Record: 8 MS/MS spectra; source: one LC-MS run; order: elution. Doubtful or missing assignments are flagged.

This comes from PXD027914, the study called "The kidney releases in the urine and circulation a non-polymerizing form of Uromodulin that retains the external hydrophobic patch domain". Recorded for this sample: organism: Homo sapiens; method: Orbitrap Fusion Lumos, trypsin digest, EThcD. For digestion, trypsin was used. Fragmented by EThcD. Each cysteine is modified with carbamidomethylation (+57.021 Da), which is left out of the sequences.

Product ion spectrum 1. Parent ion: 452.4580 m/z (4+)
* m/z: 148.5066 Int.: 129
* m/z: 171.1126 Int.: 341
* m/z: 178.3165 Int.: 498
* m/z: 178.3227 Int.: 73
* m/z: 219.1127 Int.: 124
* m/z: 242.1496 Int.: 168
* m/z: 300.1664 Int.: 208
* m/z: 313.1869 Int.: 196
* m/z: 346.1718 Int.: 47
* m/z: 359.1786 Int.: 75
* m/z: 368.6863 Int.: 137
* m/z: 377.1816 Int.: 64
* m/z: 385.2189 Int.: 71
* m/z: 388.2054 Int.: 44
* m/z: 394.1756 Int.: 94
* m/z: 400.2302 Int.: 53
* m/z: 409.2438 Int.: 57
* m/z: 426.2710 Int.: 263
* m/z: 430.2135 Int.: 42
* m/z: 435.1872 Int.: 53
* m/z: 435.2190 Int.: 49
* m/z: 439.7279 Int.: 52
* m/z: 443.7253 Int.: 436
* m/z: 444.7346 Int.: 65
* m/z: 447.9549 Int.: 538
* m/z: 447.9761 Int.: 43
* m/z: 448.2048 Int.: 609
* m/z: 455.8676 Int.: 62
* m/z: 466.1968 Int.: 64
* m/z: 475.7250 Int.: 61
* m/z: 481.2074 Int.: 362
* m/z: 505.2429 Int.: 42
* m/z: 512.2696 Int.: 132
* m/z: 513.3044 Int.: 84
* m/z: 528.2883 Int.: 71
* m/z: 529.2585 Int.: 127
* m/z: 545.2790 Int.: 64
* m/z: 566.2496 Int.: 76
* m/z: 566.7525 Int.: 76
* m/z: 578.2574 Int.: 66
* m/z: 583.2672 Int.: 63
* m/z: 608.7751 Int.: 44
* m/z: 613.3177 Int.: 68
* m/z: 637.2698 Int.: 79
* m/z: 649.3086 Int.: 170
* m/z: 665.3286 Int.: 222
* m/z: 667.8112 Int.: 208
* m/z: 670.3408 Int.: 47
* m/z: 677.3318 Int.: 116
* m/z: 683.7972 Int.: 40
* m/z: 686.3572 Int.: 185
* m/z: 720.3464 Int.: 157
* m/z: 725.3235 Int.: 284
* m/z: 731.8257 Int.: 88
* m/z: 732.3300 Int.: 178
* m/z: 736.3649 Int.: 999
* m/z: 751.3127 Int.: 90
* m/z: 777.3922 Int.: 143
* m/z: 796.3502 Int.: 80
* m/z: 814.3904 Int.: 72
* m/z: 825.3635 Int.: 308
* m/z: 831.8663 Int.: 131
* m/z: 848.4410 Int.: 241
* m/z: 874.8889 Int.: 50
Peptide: QAEIAM[Oxidation]HDKNYDEAR
ID confidence: possible
Could also be: QAELAM[Oxidation]HDKNYDEAR, possible
The sequence fits with Ile and with Leu.
Neutral mass: 1805.803 Da
Annotation for the first candidate:
455.8676  y11+++
359.1786  z3+ +EAR
637.2698  z5+ +YD
751.3127  z6+ +N
566.2496  z9++ +HDK
731.8257  z12++ +IAM[Oxidation]
796.3502  z13++ +E
831.8663  z14++ +A
346.1718  c3+ +QAE
677.3318  c6+ +IAM[Oxidation]
814.3904  c7+ +H
529.2585  c9++ +DK
667.8112  c11++ +NY
725.3235  c12++ +D
825.3635  c14++ +EA
447.9549  p-H2O++++
448.2048  p-NH3++++
566.7525  z9++ iso1
Another precursor seems to contribute: FAGTQGPAR, 2+, precursor 452.74. Ions: b2+ 219.1127, b4+ 377.1816, y4+ 400.2302, b5+ 505.2429, y5+ 528.2883, y7+ 686.3572

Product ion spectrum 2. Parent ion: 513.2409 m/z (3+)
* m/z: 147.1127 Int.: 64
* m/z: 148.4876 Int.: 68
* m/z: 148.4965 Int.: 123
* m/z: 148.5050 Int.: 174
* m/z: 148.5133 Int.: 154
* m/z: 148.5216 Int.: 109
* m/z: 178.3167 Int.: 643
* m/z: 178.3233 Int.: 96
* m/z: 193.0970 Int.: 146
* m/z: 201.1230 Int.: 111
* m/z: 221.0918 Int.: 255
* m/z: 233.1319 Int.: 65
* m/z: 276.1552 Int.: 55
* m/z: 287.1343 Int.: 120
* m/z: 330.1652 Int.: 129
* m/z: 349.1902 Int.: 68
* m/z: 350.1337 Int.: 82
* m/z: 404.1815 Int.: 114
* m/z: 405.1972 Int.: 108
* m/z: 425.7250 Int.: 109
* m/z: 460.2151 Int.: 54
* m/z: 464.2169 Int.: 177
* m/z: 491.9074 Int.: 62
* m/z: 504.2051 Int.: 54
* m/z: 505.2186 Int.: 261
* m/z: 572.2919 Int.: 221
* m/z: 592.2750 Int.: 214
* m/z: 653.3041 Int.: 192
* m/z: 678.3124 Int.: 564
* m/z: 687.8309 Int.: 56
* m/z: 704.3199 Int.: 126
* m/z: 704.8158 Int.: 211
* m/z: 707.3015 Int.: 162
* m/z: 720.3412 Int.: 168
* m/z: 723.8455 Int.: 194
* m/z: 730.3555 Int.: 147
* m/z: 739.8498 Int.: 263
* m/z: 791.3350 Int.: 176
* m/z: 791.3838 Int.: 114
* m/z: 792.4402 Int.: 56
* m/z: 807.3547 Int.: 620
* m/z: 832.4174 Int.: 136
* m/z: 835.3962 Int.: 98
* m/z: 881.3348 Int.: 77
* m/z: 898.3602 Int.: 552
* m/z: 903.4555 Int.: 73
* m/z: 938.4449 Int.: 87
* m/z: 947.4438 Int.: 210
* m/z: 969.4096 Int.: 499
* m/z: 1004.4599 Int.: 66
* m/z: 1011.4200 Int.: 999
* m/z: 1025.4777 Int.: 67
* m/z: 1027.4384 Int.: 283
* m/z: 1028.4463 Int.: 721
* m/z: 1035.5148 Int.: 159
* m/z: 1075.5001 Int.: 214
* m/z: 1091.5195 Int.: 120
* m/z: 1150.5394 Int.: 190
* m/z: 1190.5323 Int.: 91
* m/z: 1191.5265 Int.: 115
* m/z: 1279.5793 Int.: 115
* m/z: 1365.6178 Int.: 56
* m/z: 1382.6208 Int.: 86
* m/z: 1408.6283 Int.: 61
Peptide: M[Oxidation]IADAGDKVTDEEK
ID confidence: confident
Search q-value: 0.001
Neutral mass: 1536.701 Da
Annotation:
147.1127  y1+ +K
276.1552  y2+ +E
405.1972  y3+ +E
720.3412  y6+ +VTD
1091.5195  y10+
504.2051  z4+
704.3199  z6+ +VT
832.4174  z7+ +K
947.4438  z8+ +D
1004.4599  z9+ +G
1075.5001  z10+ +A
1190.5323  z11+ +D
687.8309  z13++ +IA
349.1902  c3+ +M[Oxidation]IA
464.2169  c4+ +D
592.2750  c6+ +AG
707.3015  c7+ +D
835.3962  c8+ +K
1035.5148  c10+ +VT
1150.5394  c11+ +D
1279.5793  c12+ +E
1408.6283  c13+ +E
704.8158  c13++
233.1319  a2+
491.9074  p-CH4SO+++
1191.5265  z11+ iso1
Another precursor seems to contribute: GYECIEEK, 2+, precursor 514.22. Ions: b2+ 221.0918, b3+ 350.1337, y5+ 678.3124, y6+ 807.3547, b7+ 881.3348

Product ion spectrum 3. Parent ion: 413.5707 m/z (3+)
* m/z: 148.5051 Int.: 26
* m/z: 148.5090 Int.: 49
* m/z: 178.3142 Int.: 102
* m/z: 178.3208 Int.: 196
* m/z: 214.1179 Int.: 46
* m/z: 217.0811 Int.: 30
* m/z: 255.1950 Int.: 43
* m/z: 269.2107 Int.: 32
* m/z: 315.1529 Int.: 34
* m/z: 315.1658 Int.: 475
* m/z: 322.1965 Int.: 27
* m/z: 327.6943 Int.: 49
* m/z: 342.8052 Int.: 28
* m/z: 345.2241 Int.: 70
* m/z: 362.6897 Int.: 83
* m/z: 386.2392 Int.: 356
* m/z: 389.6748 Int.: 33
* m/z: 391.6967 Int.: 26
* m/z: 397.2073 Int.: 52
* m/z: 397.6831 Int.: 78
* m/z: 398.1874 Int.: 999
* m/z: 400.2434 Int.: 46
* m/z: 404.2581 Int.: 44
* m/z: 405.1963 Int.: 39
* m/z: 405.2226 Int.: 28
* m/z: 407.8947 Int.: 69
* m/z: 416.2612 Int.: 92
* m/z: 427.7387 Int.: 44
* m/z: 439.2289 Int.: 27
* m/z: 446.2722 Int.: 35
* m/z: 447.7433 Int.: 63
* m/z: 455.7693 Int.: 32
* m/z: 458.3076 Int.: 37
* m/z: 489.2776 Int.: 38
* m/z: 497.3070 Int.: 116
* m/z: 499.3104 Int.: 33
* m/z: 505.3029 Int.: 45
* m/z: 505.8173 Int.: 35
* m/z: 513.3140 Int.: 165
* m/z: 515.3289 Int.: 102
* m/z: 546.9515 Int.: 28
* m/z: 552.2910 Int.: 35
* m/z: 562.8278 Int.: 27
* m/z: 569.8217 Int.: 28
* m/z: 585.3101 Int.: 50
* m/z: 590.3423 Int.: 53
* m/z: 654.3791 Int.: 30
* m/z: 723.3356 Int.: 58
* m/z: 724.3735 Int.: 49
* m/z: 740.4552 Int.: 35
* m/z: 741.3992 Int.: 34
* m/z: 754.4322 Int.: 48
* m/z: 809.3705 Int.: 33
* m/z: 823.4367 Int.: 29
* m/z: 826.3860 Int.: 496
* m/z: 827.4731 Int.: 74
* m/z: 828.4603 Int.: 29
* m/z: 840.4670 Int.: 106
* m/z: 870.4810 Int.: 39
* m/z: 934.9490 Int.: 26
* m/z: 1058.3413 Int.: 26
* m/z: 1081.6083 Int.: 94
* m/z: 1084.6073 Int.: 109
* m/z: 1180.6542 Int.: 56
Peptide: NDRPLQVAGIR
ID confidence: confident
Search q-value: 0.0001
Neutral mass: 1237.690 Da
Annotation:
345.2241  y3+ +GIR
416.2612  y4+ +A
515.3289  y5+ +V
322.1965  y6++ +Q
562.8278  y10++
400.2434  z4+
499.3104  z5+ +V
740.4552  z7+ +LQ
497.3070  z9++ +RP
724.3735  b6+
362.6897  b6++
823.4367  b7+ +V
447.7433  b8++ +A
741.3992  c6+
840.4670  c7+ +V
1081.6083  c10+ +AGI
439.2289  b8-NH3++
407.8947  p-NH3+++

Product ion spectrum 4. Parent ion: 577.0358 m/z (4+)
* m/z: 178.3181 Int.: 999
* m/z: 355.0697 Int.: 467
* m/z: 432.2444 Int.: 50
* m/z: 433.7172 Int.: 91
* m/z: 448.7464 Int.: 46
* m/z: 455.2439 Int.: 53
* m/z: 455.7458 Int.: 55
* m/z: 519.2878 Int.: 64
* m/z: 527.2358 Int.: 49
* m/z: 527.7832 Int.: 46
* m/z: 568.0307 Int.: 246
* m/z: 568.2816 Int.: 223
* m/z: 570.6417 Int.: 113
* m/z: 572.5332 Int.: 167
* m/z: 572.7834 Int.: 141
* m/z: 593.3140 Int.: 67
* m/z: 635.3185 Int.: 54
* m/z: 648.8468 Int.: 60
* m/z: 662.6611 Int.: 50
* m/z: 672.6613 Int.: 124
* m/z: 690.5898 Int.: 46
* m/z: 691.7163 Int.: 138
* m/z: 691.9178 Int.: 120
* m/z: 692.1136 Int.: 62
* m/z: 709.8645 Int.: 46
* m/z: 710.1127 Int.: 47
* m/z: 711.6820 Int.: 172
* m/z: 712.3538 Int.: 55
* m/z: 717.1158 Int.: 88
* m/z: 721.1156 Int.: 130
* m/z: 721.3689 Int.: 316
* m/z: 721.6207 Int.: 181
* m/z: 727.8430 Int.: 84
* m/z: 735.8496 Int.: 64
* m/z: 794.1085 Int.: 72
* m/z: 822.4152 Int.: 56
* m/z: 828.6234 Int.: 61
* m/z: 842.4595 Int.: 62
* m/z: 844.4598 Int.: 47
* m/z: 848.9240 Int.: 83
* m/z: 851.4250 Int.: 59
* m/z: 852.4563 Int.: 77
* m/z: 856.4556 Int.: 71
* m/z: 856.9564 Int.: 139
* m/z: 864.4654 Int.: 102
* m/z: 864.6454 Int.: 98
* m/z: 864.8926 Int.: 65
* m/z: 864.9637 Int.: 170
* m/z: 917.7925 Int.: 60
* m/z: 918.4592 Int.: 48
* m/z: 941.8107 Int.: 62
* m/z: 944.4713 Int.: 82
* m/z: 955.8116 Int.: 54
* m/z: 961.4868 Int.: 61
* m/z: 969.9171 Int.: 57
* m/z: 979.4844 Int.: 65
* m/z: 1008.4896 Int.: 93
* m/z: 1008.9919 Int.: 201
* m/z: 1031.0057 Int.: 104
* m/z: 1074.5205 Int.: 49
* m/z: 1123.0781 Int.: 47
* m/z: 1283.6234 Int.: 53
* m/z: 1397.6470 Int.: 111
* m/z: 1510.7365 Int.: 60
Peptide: ATTEYIRDVESDLLYHHSR
ID confidence: probable
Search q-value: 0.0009
Neutral mass: 2304.114 Da
Annotation:
735.8496  y12++
711.6820  y17+++
455.2439  z7++
727.8430  z12++
1008.4896  z16++
672.6613  z16+++
852.4563  c7+
1397.6470  c12+
1510.7365  c13+ +L
1031.0057  c17++
1074.5205  c18++ +S
572.5332  p-H2O++++
572.7834  p-NH3++++
455.7458  z7++ iso1
1008.9919  z16++ iso1

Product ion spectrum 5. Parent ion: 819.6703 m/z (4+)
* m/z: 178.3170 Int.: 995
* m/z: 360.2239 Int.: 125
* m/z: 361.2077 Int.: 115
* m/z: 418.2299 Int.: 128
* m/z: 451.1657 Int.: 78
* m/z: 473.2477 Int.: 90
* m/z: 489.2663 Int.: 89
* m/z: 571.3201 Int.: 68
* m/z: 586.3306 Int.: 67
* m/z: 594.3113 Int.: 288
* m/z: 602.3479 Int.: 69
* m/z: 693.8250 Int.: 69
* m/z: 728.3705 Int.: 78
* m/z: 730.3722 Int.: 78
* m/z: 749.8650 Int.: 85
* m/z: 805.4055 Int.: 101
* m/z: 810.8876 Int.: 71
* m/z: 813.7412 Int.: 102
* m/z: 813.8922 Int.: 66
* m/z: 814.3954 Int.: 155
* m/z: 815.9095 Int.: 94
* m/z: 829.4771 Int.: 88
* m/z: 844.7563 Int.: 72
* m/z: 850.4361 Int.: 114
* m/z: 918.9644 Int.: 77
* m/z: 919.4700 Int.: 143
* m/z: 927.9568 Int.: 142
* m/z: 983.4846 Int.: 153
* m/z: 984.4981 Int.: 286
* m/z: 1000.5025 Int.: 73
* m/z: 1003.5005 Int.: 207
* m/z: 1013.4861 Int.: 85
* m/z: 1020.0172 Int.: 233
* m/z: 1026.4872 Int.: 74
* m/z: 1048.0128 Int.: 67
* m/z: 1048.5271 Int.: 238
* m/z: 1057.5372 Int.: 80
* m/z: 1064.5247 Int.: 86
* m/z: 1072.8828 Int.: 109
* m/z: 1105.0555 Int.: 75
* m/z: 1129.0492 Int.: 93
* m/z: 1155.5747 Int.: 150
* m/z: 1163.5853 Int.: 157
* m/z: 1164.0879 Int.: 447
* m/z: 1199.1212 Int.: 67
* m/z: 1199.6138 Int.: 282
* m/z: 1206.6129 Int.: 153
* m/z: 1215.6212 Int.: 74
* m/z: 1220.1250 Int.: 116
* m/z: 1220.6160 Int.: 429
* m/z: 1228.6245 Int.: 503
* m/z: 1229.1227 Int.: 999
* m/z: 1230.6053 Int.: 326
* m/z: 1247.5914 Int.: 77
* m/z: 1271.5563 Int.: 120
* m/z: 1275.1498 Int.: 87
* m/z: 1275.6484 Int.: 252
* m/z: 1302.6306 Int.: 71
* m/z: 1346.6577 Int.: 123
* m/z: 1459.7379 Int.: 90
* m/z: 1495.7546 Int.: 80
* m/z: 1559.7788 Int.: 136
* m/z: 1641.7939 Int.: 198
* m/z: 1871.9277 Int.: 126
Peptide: ILVCGLNPHAGEGGHLGHEEIDIIEPTLER
ID confidence: probable
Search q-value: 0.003
Neutral mass: 3274.652 Da
Annotation:
728.3705  z6+
1064.5247  z19++
1302.6306  z24++
844.7563  b24+++
850.4361  c17++
918.9644  c18++ +H
983.4846  c19++ +E
1048.0128  c20++ +E
1275.1498  c24++
1559.7788  c29++
919.4700  c18++ iso1
1275.6484  c24++ iso1

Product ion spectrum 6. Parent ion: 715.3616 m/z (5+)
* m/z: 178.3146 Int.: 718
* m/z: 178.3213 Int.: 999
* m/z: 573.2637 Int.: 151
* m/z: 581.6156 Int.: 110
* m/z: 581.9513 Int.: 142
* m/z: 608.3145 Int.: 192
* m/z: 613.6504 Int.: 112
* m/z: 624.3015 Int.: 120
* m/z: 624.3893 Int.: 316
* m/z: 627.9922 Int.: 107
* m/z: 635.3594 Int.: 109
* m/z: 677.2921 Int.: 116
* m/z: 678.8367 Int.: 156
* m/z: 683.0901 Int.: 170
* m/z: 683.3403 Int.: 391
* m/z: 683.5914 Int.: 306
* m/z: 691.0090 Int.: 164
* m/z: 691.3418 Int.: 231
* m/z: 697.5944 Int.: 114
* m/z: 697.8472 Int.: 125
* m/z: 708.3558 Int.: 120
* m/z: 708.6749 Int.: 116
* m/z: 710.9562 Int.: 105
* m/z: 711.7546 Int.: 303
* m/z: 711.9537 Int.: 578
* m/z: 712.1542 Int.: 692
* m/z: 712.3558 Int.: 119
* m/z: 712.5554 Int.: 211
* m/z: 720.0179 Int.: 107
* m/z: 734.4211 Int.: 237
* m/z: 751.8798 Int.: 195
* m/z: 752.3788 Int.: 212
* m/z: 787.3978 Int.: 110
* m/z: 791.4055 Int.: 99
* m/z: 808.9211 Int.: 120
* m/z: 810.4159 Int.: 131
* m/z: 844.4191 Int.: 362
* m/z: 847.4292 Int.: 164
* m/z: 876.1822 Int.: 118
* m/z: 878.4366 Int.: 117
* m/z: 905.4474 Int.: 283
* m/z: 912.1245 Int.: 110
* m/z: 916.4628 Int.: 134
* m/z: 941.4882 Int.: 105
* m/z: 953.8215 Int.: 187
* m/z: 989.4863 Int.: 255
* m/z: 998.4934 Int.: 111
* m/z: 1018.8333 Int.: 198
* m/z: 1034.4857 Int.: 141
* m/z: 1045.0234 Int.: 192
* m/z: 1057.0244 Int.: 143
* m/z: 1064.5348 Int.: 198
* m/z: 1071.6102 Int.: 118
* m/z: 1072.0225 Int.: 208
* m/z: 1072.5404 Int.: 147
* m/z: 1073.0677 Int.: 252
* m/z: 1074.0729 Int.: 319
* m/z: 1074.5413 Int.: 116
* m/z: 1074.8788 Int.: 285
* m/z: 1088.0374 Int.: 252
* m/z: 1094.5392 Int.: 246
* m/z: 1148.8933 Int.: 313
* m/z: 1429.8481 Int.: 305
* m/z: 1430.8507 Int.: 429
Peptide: GDYKPNVNEQPGSASVVQSISSSLNGIGYSGIGYK
ID confidence: probable
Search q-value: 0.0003
Neutral mass: 3571.772 Da
Annotation:
787.3978  y7+
844.4191  y8+ +G
708.3558  y14++
751.8798  y15++ +S
608.3145  z6+
941.4882  z9+ +IGY
998.4934  z10+ +G
1074.5413  z32+++
573.2637  b10++
791.4055  c7+
905.4474  c8+ +N
1034.4857  c9+ +E
1088.0374  c21++
711.7546  p-H2O^5
711.9537  p-NH3^5
712.1542  p-NH3^5 iso1
712.3558  p-NH3^5 iso2
712.5554  p-NH3^5 iso3
752.3788  y15++ iso1
1074.8788  z32+++ iso1

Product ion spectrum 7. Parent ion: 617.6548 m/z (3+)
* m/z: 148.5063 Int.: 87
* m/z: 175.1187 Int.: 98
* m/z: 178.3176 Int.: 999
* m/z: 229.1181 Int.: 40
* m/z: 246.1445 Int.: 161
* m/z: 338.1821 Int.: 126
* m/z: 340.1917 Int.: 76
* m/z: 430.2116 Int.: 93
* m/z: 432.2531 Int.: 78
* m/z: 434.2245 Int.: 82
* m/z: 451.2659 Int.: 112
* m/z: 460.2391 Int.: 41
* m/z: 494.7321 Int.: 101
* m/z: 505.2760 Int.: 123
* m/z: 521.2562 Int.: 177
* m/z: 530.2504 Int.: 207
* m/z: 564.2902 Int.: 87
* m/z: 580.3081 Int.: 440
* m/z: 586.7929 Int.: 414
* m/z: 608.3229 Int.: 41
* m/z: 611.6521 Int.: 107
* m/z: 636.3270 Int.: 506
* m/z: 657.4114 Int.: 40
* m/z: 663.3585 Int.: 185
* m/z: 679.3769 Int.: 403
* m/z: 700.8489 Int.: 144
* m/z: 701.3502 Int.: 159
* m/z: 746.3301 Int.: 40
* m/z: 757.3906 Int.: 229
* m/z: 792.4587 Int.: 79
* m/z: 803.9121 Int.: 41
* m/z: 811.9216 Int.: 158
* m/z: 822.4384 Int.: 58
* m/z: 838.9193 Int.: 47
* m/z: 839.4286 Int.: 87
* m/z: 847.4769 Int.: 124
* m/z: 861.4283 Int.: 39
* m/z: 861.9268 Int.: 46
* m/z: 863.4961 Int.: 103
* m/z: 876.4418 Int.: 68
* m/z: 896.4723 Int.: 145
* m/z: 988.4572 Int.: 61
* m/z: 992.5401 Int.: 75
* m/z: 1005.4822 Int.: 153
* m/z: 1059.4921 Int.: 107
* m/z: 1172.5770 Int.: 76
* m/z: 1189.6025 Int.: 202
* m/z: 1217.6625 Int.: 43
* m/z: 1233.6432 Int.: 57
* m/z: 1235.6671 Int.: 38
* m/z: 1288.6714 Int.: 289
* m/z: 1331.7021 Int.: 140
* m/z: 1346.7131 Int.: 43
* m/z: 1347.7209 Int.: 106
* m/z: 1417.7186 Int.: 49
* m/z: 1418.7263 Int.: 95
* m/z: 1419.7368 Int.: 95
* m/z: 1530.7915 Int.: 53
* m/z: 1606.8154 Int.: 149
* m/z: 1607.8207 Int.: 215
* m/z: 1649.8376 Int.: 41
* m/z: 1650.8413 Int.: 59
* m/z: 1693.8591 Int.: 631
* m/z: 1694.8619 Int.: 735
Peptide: IDSTSNQLEALVEIYR
ID confidence: confident
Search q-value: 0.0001
Neutral mass: 1849.943 Da
Annotation:
175.1187  y1+ +R
338.1821  y2+ +Y
451.2659  y3+ +I
580.3081  y4+ +E
679.3769  y5+ +V
340.1917  y5++
792.4587  y6+ +L
863.4961  y7+ +A
432.2531  y7++
992.5401  y8+ +E
1347.7209  y11+ +NQL
811.9216  y14++ +STS
564.2902  z4+
663.3585  z5+ +V
847.4769  z7+ +AL
1217.6625  z10+ +QLE
1331.7021  z11+ +N
1418.7263  z12+ +S
1606.8154  z14+ +ST
803.9121  z14++
861.4283  z15++ +D
229.1181  b2+ +ID
746.3301  b7+
988.4572  b9+ +LE
1059.4921  b10+ +A
1172.5770  b11+ +L
246.1445  c2+ +ID
434.2245  c4+ +ST
521.2562  c5+ +S
876.4418  c8+ +NQL
1005.4822  c9+ +E
1189.6025  c11+ +AL
1288.6714  c12+ +V
1417.7186  c13+ +E
1530.7915  c14+ +I
1693.8591  c15+ +Y
1419.7368  z12+H+
1607.8207  z14+H+
611.6521  p-H2O+++
861.9268  z15++ iso1
1694.8619  c15+ iso1

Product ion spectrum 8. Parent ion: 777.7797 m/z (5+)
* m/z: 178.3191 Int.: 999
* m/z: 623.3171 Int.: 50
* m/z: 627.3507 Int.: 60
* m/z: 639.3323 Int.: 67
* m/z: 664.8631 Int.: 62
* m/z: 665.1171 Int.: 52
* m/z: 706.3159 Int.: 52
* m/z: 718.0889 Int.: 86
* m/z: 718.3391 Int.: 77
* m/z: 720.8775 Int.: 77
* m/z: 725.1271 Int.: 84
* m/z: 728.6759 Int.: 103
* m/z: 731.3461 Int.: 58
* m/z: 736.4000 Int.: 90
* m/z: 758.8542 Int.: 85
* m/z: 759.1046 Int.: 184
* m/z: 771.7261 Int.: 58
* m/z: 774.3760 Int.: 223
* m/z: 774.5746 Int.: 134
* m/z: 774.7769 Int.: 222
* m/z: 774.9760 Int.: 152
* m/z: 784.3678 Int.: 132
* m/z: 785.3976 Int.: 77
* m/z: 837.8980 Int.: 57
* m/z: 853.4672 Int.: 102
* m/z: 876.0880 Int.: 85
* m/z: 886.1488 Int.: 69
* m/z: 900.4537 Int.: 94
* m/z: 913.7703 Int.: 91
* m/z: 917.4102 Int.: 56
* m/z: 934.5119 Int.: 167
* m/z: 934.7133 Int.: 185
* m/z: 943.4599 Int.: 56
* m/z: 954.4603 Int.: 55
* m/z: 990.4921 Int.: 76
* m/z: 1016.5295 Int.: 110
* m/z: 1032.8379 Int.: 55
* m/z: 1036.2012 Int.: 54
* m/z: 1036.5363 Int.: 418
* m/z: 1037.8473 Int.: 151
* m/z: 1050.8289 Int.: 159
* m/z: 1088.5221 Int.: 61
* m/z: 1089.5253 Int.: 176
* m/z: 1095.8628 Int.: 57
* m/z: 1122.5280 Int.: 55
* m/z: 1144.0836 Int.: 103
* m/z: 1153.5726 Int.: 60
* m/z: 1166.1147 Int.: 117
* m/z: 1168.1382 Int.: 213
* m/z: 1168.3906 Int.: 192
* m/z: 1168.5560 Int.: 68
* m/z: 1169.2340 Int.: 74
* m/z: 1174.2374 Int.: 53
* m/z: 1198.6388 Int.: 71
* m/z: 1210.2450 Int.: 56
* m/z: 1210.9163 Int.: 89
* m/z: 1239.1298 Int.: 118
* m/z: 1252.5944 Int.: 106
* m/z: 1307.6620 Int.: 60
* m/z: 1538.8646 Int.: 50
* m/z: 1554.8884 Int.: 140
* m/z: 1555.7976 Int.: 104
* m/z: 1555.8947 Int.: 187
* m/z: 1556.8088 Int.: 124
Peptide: THQFAEDAGPMAHAVRPDSFIEISNFYTLTVYEK
ID confidence: probable
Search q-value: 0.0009
Neutral mass: 3883.862 Da
Annotation:
639.3323  y5+
853.4672  y7+ +TL
1016.5295  y8+ +Y
623.3171  z5+
736.4000  z6+ +L
1153.5726  z19++
990.4921  z26+++
1210.9163  z32+++
731.3461  c6+
917.4102  c8+ +DA
913.7703  c25+++
1050.8289  c28+++ +FYT
1088.5221  c29+++ +L
1252.5944  c33+++
774.3760  p-NH3^5
774.5746  p-NH3^5 iso1
774.7769  p-NH3^5 iso2
774.9760  p-NH3^5 iso3